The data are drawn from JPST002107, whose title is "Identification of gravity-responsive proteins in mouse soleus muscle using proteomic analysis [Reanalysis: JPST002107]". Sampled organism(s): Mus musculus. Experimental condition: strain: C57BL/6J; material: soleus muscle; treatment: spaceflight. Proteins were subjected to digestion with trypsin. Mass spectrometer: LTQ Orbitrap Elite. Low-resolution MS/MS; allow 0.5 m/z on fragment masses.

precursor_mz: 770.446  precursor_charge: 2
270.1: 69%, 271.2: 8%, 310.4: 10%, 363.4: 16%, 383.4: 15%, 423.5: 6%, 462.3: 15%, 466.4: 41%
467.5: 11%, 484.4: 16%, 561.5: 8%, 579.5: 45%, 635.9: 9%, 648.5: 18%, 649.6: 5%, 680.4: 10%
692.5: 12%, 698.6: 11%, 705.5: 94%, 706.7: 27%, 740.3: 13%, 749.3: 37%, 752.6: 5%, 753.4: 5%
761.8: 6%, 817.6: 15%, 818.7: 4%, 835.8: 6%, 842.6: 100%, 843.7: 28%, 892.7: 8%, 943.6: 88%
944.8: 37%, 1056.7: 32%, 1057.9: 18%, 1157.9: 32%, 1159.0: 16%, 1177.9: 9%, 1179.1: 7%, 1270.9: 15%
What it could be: {"(carb)-LILTLTHGSVVSTR": "85%"}
Theoretical neutral mass: 1538.8780 Da
Explained intensity: 89%
Bond coverage: 11 of 13
Source protein: Fatty acid-binding protein, heart (Fabp3, P11404)
Organism: Mus musculus
Peak assignments: y3 363.4, y4 462.3, y5 561.5, y6 648.5, y7 705.5, y8 842.6, y9 943.6, y10 1056.7, y11 1157.9, y12 1270.9, y12^2+ 635.9, y13^2+ 692.5, b2 270.1, b3 383.4, b4 484.4, b6 698.6, b7 835.8, b8 892.7, b11 1177.9, b4-H2O 466.4, b6-H2O 680.4, b7-H2O 817.6, b5-H2O or y11^2+ 579.5, b4-H2O 13C 467.5, y6 13C 649.6, y7 13C 706.7, b7-H2O 13C 818.7, y8 13C 843.7, y9 13C 944.8, y10 13C 1057.9, y11 13C 1159.0